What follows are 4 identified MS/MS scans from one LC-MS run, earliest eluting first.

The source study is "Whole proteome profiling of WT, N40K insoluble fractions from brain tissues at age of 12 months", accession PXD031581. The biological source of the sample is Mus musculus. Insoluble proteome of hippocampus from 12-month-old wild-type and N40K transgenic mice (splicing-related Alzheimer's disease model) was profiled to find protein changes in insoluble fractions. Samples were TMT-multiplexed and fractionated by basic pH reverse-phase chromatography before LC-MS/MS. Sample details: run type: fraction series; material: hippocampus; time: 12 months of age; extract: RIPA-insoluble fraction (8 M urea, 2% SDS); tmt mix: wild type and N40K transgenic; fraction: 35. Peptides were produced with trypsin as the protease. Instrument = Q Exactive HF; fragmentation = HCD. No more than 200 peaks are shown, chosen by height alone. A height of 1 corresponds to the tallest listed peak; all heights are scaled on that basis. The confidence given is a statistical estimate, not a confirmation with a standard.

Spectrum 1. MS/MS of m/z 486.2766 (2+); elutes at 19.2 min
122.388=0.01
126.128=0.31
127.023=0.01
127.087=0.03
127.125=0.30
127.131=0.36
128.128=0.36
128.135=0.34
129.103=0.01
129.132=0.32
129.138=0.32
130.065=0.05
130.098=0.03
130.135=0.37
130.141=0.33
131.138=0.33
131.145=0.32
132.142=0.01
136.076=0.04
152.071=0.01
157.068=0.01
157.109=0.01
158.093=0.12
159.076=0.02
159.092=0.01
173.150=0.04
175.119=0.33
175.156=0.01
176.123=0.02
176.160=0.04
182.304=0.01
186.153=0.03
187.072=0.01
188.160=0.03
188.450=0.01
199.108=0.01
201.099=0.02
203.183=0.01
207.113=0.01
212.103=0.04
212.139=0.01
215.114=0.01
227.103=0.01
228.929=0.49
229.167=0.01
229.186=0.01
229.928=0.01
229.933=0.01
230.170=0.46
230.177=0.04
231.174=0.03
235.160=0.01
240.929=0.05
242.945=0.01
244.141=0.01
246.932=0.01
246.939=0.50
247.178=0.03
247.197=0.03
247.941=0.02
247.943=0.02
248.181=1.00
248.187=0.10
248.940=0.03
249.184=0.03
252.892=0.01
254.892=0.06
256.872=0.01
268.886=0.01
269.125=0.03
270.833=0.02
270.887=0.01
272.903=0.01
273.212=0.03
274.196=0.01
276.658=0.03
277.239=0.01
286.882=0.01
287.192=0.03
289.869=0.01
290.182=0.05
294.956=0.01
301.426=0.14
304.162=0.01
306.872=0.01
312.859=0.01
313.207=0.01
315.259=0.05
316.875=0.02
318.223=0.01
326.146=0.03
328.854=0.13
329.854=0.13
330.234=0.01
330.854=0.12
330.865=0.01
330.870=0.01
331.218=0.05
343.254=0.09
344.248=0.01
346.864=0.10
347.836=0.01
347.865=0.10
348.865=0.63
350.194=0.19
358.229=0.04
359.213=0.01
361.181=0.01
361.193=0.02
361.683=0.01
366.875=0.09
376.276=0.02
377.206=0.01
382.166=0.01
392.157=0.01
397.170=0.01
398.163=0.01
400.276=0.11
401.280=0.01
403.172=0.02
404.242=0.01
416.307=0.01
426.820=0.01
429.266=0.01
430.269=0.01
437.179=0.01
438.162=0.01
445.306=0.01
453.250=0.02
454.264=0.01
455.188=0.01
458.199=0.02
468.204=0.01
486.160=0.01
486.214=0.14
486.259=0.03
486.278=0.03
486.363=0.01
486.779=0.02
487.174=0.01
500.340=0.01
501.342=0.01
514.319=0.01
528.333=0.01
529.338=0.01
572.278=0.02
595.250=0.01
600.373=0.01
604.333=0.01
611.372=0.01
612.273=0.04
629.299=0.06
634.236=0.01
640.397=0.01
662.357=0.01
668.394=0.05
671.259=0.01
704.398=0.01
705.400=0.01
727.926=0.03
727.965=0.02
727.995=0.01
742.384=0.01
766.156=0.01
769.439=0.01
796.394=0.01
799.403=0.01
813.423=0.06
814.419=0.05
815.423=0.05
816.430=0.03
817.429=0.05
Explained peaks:
mz,ion
175.119,y1 +R
304.162,y2 +E
361.181,y3 +G
572.278,y5 +PN
629.299,y6 +G
343.254,b1 +[+229.1629]-L
400.276,b2 +G
611.372,b4 +PN
668.394,b5 +G
157.109,y1-H2O
158.093,y1-NH3
458.199,y4-NH3
612.273,y6-NH3
315.259,a1
640.397,a5
486.278,precursor 2+
230.170,intact tag
126.128,reporter
127.125,reporter
127.131,reporter
128.128,reporter
128.135,reporter
129.132,reporter
129.138,reporter
130.135,reporter
130.141,reporter
131.138,reporter
131.145,reporter
132.142,reporter 13C
176.123,y1 13C
231.174,intact tag 13C
401.280,b2 13C
486.779,precursor 2+ 13C
First choice: [+229.1629]-LGPNGER (confidence 90%)
Intensity explained: 46%; From protein: Lysine-specific demethylase 3B (Kdm3b, Q6ZPY7); Location: 846-852

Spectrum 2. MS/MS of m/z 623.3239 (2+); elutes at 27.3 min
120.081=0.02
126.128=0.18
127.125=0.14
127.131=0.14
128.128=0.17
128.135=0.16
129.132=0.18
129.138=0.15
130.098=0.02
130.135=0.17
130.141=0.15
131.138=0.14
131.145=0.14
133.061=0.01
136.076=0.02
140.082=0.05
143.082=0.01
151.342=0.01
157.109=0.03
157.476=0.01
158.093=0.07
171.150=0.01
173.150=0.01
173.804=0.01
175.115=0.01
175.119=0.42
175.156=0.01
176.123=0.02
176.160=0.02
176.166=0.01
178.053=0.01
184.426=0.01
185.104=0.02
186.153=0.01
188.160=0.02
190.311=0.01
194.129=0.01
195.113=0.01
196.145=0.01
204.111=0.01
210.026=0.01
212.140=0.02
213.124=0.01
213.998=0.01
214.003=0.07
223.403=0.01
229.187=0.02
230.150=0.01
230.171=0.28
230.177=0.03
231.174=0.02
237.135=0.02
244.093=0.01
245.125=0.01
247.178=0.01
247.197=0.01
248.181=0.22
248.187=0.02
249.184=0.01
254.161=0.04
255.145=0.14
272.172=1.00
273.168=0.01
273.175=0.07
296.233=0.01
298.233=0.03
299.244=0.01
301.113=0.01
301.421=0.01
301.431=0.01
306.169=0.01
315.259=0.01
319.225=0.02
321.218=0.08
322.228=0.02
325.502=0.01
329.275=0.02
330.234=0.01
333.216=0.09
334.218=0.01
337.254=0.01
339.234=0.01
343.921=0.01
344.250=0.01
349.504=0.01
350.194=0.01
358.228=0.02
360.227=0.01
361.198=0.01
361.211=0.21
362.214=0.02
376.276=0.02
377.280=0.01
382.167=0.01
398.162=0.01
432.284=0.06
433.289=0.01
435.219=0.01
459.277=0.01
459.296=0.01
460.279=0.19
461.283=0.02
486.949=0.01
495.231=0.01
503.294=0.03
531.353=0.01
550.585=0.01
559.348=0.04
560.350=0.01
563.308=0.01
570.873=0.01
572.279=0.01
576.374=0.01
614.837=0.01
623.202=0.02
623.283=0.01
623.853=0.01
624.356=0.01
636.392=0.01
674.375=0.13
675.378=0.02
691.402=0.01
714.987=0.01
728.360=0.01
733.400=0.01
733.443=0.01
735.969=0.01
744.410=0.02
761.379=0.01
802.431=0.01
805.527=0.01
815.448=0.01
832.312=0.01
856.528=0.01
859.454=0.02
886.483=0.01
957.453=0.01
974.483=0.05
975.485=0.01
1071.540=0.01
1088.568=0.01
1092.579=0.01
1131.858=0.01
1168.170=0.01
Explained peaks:
mz,ion
175.119,y1 +R
272.172,y2 +P
572.279,y5 +QGD
361.211,b1 +[+229.1629]-M
460.279,b2 +V
559.348,b3 +V
674.375,b4 +D
802.431,b5 +Q
859.454,b6 +G
974.483,b7 +D
1071.540,b8 +P
157.109,y1-H2O
158.093,y1-NH3
254.161,y2-H2O
255.145,y2-NH3
957.453,b7-NH3
333.216,a1
432.284,a2
531.353,a3
244.093,DQ internal
301.113,DQG internal
230.171,intact tag
126.128,reporter
127.125,reporter
127.131,reporter
128.128,reporter
128.135,reporter
129.132,reporter
129.138,reporter
130.135,reporter
130.141,reporter
131.138,reporter
131.145,reporter
176.123,y1 13C
231.174,intact tag 13C
273.175,y2 13C
334.218,a1 13C
362.214,b1 13C
433.289,a2 13C
461.283,b2 13C
560.350,b3 13C
675.378,b4 13C
975.485,b7 13C
First choice: [+229.1629]-MVVDQGDPR (confidence 90%)
Intensity explained: 79%; From protein: Serine/threonine-protein kinase PAK 6 (Pak6, Q3ULB5); Location: 397-405

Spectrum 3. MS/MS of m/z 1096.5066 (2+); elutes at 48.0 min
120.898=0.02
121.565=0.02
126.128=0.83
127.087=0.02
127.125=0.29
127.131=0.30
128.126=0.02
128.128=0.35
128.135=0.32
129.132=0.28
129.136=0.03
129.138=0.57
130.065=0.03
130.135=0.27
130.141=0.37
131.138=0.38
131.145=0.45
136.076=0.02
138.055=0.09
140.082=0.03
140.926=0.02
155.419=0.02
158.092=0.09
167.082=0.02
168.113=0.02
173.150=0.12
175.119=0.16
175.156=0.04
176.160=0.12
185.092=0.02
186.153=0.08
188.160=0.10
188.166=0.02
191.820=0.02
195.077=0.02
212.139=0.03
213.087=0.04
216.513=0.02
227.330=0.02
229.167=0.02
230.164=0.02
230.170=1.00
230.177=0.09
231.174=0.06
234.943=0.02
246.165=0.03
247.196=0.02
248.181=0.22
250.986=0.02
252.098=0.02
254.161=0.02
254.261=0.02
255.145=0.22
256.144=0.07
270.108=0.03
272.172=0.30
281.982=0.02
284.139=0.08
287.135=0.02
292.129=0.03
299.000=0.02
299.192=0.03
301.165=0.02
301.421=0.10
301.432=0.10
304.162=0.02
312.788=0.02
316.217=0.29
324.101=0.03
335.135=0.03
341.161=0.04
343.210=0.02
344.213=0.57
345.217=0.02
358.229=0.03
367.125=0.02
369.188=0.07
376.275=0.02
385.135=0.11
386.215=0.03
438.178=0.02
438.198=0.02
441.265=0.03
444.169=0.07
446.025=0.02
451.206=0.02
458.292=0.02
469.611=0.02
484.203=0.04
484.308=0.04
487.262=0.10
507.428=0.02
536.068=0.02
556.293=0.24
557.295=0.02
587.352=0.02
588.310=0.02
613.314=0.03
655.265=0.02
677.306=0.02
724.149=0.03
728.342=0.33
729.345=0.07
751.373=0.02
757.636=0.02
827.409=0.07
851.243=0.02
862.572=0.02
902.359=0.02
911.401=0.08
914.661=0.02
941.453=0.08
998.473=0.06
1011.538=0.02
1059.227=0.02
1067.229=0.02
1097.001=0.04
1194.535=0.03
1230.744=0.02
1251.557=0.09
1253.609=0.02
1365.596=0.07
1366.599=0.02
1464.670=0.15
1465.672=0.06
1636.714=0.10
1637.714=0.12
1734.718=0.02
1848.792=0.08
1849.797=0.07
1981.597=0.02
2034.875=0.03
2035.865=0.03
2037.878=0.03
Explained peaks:
mz,ion
175.119,y1 +R
272.172,y2 +P
386.215,y3 +N
487.262,y4 +T
588.310,y5 +T
751.373,y6 +Y
911.401,y7 +C[+57.0215]
1194.535,y9 +PW
1251.557,y10 +G
1365.596,y11 +N
1464.670,y12 +V
1636.714,y14 +GD
1848.792,y16 +PD
344.213,b1 +[+229.1629]-N
441.265,b2 +P
556.293,b3 +D
613.314,b4 +G
728.342,b5 +D
827.409,b6 +V
941.453,b7 +N
998.473,b8 +G
158.092,y1-NH3
254.161,y2-H2O
255.145,y2-NH3
369.188,y3-NH3
1734.718,y15-NH3
316.217,a1
185.092,PD-CO internal
213.087,PD internal
256.144,PW-CO internal
270.108,PDG internal
284.139,PW internal
324.101,C[+57.0215]Y internal
341.161,GPW internal
385.135,PDGD internal
444.169,PWC[+57.0215] internal
484.203,PDGDV internal
136.076,immonium Y
230.170,intact tag
126.128,reporter
127.125,reporter
127.131,reporter
128.126,reporter
128.128,reporter
128.135,reporter
129.132,reporter
129.136,reporter
129.138,reporter
130.135,reporter
130.141,reporter
131.138,reporter
131.145,reporter
231.174,intact tag 13C
345.217,b1 13C
557.295,b3 13C
729.345,b5 13C
1366.599,y11 13C
1465.672,y12 13C
1637.714,y14 13C
1849.797,y16 13C
First choice: [+229.1629]-NPDGDVNGPWC[+57.0215]YTTNPR (confidence 99%)
Intensity explained: 80%; From protein: Plasminogen (Plg, P20918); Location: 533-549

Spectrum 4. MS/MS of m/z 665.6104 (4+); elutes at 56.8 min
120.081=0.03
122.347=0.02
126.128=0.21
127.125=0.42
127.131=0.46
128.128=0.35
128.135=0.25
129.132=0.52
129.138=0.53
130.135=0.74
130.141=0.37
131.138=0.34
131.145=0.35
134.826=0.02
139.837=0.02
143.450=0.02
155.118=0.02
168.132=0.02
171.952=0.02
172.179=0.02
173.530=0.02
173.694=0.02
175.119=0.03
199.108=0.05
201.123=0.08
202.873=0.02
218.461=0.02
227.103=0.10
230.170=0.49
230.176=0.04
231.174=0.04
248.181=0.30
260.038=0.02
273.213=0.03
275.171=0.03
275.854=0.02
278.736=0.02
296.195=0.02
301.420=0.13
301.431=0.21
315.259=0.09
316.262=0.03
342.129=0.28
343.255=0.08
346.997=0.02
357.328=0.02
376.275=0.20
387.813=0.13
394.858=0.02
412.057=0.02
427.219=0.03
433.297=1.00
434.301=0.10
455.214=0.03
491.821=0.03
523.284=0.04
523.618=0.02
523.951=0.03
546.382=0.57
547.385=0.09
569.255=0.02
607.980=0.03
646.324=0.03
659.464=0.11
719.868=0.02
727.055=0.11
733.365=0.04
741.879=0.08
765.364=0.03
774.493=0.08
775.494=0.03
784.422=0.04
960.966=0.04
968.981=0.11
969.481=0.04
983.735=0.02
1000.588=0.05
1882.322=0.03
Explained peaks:
mz,ion
376.275,y1 +K[+229.1629]
433.297,y2 +G
546.382,y3 +L
659.464,y4 +I
774.493,y5 +D
1000.588,y7 +PE
343.255,b1 +[+229.1629]-L
765.364,b10-NH3 2+
315.259,a1
199.108,PE-CO internal
227.103,PE internal
342.129,PED internal
455.214,LPED internal
230.170,intact tag
126.128,reporter
127.125,reporter
127.131,reporter
128.128,reporter
128.135,reporter
129.132,reporter
129.138,reporter
130.135,reporter
130.141,reporter
131.138,reporter
131.145,reporter
231.174,intact tag 13C
316.262,a1 13C
434.301,y2 13C
547.385,y3 13C
775.494,y5 13C
First choice: [+229.1629]-LM[+15.9949]EREERENNLPEDILGK[+229.1629] (confidence 90%)
Intensity explained: 79%; From protein: Disks large-associated protein 1 (Dlgap1, Q9D415); Location: 828-845